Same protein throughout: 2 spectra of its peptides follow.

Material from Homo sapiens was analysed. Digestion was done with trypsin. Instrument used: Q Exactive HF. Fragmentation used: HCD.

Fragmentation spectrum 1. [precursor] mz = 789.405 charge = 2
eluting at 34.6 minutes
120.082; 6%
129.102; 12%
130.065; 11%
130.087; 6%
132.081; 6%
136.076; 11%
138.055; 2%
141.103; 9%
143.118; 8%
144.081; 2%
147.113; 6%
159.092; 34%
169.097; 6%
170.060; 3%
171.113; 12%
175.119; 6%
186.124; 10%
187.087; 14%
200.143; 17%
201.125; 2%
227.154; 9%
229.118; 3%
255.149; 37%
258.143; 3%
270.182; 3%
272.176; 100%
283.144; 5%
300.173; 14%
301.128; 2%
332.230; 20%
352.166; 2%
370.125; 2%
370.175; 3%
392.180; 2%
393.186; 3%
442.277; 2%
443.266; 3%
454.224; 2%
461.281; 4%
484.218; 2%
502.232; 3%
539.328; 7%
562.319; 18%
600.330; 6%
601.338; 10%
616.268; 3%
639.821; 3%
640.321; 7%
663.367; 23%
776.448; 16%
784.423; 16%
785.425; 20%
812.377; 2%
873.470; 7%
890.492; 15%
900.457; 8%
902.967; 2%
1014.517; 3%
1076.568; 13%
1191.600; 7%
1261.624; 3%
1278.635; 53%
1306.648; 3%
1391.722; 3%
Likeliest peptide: WISDWNLTTEK(cam)K
Match probability: 90%
Marked peaks: a2 = 272.176; y10 = 1278.635; imm. W = 159.092; y5 = 663.367; y2 = 332.230; y4 = 562.319; y6 = 776.448; y7 = 890.492; b2 = 300.173; y8 = 1076.568; y1-H2O = 129.102; y9 = 1191.600; y7-NH3 = 873.470; y1-NH3 = 130.087; y1 = 147.113; y3 = 461.281; y10²⁺ = 639.821; y10-NH3 = 1261.624; y11 = 1391.722; b4 = 502.232; y3-H2O = 443.266; int. IS = 201.125; int. WN = 301.128; b4-H2O = 484.218

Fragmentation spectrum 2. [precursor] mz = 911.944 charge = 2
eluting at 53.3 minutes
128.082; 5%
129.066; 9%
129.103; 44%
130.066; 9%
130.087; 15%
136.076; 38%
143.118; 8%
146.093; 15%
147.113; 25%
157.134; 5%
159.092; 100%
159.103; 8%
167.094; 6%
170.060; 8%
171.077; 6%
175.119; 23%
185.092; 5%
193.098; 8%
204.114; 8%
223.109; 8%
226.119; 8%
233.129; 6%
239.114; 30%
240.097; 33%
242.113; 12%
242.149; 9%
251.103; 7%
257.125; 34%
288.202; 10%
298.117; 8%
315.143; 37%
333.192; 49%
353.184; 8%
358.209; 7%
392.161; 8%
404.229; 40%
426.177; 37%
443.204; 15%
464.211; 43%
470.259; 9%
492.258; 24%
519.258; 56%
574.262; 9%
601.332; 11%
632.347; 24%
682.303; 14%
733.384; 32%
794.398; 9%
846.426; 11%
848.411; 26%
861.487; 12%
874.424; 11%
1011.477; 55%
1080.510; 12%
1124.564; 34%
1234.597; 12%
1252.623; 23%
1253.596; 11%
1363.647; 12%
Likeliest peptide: QQWQQLYDTLN(deam)AWK
Match probability: 99%
Marked peaks: imm. W = 159.092; y4 = 519.258; y8 = 1011.477; y2 = 333.192; y1-H2O = 129.103; y3 = 404.229; imm. Y = 136.076; b3-NH3 = 426.177; int. QW = 315.143; b2 = 257.125; y9 = 1124.564; b2-NH3 = 240.097; y6 = 733.384; b2-H2O = 239.114; y7 = 848.411; y1 = 147.113; y5 = 632.347; y10 = 1252.623; y1-NH3 = 130.087; b3 = 443.204; y11-NH3 = 1363.647; b6-H2O = 794.398; int. QL = 242.149

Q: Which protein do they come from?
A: Eukaryotic translation initiation factor 3 subunit M (EIF3M, Q7L2H7).

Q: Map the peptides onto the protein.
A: WISDWNLTTEKK (150-161), QQWQQLYDTLNAWK (345-358).

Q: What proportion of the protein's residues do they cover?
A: In residues: 26 of 374, or 7%.